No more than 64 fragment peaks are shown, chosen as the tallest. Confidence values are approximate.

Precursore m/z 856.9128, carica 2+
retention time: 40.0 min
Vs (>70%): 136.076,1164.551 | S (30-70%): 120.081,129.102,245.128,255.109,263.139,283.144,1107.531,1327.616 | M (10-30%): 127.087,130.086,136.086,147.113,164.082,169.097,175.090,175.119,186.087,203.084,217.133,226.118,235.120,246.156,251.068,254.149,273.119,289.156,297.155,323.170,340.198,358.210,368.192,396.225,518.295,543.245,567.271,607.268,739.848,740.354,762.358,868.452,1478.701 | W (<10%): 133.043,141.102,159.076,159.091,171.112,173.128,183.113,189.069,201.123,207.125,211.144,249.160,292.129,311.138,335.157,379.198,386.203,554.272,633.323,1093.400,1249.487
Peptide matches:
1. GGASIYGPTFEDEITR | 0.99
Calculated mass: 1711.8053 Da
Matched intensity: 46%
Observed mass: 1711.811 Da
Stretches of unproven order: G1-A3, P8-F10, E13-T15
Fragment ions: Y immonium at 136.076, y(10) at 1164.551, y(11) at 1327.616, F immonium at 120.081, y(9) at 1107.531, b(4)-18 at 255.109, b(4) at 273.119, a(5) at 358.210, y(1) at 175.119, y(4) at 518.295, b(5)-18 at 368.192, b(3) at 186.087, y(6) at 762.358, internal-SI at 201.123, internal-AS at 159.076, b(5) at 386.203, internal-SI-18 at 183.113, internal-SI-28 at 173.128, y(5) at 633.323, y(9)^2+ at 554.272

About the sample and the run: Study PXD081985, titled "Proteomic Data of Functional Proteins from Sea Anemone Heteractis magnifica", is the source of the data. Conditions of this sample: organism: Heteractis magnifica; material: tentacle tissue. Enzyme used for proteolysis: trypsin. The fragmentation method was HCD, and the measurements were made on Q Exactive.